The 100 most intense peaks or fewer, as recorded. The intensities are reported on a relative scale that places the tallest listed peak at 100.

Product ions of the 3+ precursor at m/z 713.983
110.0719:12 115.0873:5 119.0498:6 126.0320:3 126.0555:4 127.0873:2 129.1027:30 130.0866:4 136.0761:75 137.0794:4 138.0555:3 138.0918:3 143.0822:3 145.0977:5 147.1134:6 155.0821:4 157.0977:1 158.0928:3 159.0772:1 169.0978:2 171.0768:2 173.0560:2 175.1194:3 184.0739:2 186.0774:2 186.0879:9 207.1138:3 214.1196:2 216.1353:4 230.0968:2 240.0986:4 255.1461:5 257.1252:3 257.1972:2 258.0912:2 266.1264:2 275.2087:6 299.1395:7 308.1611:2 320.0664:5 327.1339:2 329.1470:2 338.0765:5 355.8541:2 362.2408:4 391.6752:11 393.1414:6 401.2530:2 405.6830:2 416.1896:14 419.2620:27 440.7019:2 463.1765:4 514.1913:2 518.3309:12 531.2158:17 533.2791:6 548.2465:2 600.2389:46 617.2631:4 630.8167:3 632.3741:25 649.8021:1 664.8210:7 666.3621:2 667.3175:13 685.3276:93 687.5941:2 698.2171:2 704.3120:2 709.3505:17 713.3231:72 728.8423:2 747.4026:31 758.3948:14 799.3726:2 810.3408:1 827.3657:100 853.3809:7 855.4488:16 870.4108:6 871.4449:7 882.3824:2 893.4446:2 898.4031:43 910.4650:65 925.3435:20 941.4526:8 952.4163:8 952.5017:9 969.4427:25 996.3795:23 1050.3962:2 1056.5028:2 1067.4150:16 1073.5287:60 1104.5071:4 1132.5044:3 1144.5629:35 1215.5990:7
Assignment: RGSDDS(ph)INAAYYDNVGSKK [confident]
Chemical formula: C86H135N26O36P | Theoretical neutral mass: 2138.9270 Da | Explained intensity: 65% | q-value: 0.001 | Measured neutral mass: 2138.927 Da
Fragment assignments: y(1) = 147.1134, y(2) = 275.2087, y(3) = 362.2408, y(4) = 419.2620, y(5) = 518.3309, y(6) = 632.3741, y(7) = 747.4026, y(8) = 910.4650, y(9) = 1073.5287, y(10) = 1144.5629, y(11) = 1215.5990, b(4) = 416.1896, b(5) = 531.2158, b(6) = 698.2171, b(8) = 925.3435, b(8)++ = 463.1765, b(9) = 996.3795, b(10) = 1067.4150, y(1)-H2O = 129.1027, y(1)-NH3 = 130.0866, y(2)-H2O = 257.1972, y(4)-H2O = 401.2530, y(8)-NH3 = 893.4446, y(9)-NH3 = 1056.5028, b(5)-NH3 = 514.1913, b(6)-H3PO4 = 600.2389, b(8)-H3PO4 = 827.3657, b(9)-H3PO4 = 898.4031, b(10)-H3PO4 = 969.4427, b(10)-NH3 = 1050.3962, b(11)-H3PO4 = 1132.5044, int(AA-CO) = 115.0873, int(AA) = 143.0822, int(VG) = 157.0977, int(NA-CO) = 158.0928, int(NA) = 186.0879, int(NV) = 214.1196, int(SK) = 216.1353, int(NAA) = 257.1252, int(YY-CO) = 299.1395, int(YY) = 327.1339, int(DNV) = 329.1470, int(YDN) = 393.1414, immonium Y = 136.0761, immonium Y isotope = 137.0794

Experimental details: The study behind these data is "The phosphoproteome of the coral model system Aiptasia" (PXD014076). Organism(s): Exaiptasia diaphana. The sample: material: whole anemones; extract: TiO2 phosphopeptide enrichment after high pH fractionation. For digestion, trypsin was used. Peaks come from MaxQuant's processed lists, in which most multiply charged fragments are given as 1+.